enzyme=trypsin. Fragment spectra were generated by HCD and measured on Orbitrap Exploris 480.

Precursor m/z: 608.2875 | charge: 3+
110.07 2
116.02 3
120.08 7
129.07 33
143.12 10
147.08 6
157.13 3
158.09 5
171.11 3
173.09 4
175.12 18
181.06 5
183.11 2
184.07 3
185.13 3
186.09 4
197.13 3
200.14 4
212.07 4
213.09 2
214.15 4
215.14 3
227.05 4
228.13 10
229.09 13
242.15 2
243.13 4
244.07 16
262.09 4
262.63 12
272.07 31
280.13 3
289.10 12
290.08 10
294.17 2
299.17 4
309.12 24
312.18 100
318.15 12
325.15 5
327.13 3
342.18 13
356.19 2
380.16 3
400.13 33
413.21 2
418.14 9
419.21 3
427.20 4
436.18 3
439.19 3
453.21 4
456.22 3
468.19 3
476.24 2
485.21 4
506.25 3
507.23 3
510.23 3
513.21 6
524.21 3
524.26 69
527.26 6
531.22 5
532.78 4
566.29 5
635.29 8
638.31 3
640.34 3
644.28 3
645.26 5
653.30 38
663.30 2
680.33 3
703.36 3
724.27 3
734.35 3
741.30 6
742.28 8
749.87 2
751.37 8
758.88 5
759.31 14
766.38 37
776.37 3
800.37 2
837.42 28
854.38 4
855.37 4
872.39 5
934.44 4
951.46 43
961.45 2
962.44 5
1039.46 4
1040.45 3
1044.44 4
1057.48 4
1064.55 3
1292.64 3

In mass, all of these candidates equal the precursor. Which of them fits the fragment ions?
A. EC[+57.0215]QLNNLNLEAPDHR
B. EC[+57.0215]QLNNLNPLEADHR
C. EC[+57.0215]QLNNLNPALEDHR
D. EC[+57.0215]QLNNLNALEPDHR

The answer is D. Matched b and y ions per candidate: 19 for A, 17 for B, 17 for C and 22 for D.

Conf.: 99%
Fragment annotation: y2 = 312.18, y4 = 524.26, y8 = 951.46, y5 = 653.30, y6 = 766.38, b3-H2O = 400.13, b2-H2O = 272.07, y7 = 837.42, y1 = 175.12, b6 = 759.31, int LNN = 342.18, int NN = 229.09, y5-H2O++ = 318.15, int C[+57.0215]Q = 289.10, y4++ = 262.63, int LN = 228.13, b2 = 290.08, b3 = 418.14, b6-NH3 = 742.28, y5-H2O = 635.29, b4-H2O = 513.21, b6-H2O = 741.30, b4 = 531.22, y13-NH3++ = 758.88, y1-NH3 = 158.09, b5 = 645.26, b7 = 872.39, a2 = 262.09, b9 = 1057.48, y3 = 427.20, int NA = 186.09, int LN-CO = 200.14, int QL-CO = 214.15, b7-H2O = 854.38, int LNA = 299.17, b7-NH3 = 855.37, b9-H2O = 1039.46, int LE = 243.13, y9++ = 532.78, y8-NH3 = 934.44, y11 = 1292.64, y7++ = 419.21, y9 = 1064.55, int AL = 185.13, y12++ = 703.36, y4-NH3 = 507.23, y11-NH3++ = 638.31, int AL-CO = 157.13, y4-H2O = 506.25, int LE-CO = 215.14, b9-NH3 = 1040.45, int NNLN = 456.22, int PD = 213.09, int NLNA = 413.21, y2-H2O = 294.17, int QLN = 356.19, int QL = 242.15, H immonium = 110.07, y8++ = 476.24